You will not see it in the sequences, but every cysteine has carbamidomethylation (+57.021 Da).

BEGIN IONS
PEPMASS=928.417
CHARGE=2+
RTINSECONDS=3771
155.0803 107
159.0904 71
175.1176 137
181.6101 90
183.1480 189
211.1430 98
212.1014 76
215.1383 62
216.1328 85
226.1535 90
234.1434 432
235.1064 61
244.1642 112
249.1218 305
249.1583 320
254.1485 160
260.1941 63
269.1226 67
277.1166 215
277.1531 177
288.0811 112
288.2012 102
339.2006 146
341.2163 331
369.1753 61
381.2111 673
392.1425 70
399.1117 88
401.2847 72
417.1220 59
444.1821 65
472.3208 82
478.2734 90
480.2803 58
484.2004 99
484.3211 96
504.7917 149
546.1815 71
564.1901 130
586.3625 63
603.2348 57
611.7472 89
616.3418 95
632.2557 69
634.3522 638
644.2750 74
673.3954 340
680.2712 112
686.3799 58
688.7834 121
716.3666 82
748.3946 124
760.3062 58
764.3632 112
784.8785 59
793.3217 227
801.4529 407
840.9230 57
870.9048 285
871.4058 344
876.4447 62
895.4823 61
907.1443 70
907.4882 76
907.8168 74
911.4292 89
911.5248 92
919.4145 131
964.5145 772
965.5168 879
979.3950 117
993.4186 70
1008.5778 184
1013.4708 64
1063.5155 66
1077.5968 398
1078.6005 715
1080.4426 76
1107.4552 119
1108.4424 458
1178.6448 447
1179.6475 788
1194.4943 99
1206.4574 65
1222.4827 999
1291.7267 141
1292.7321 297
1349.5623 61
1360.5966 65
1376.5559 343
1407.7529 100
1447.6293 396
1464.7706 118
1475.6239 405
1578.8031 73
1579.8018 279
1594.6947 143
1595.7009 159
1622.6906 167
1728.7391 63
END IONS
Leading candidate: DGDRFW(ox)WENPGVFSK - medium, 75%
Observed mass: 1854.819 Da
Marked peaks: 1222.4827 b9, 381.2111 y3, 634.3522 y6, 1108.4424 b8, 234.1434 y2, 1475.6239 b12, 1447.6293 a12, 871.4058 y14++ 13C, 1376.5559 b11, 870.9048 y14++, 793.3217 b6, 1622.6906 b13, 254.1485 internal PGV, 1595.7009 a13 13C, 1594.6947 a13, 919.4145 prec-H2O++, 748.3946 y7, 688.7834 b11++, 979.3950 b7, 680.2712 b11-NH3++, 288.0811 b3, 1194.4943 a9, 616.3418 y6-H2O, 611.7472 b9++, 216.1328 y2-H2O, 1080.4426 a8, 159.0904 imm. W, 269.1226 internal NPG, 1063.5155 y9, 444.1821 b4, 784.8785 y12++, 480.2803 y4, 603.2348 b9-NH3++

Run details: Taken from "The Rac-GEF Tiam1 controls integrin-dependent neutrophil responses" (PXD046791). The sample was sourced from Mus musculus. The study asks how the Rac-GEF Tiam1 controls neutrophil adhesion, migration and effector responses. Proteins binding nucleotide-free GST-Rac1-G15A were pulled down from fMLP-stimulated wild type and Tiam1 knockout mouse neutrophils and identified by mass spectrometry. The sample: material: neutrophils; treatment: fMLP; bait GST-Rac1-G15A; extract: GST-Rac1-G15A pull-down, high-pH reversed-phase fractions. Cleaved with trypsin. Recorded with HCD fragmentation (instrument: Orbitrap Fusion Lumos).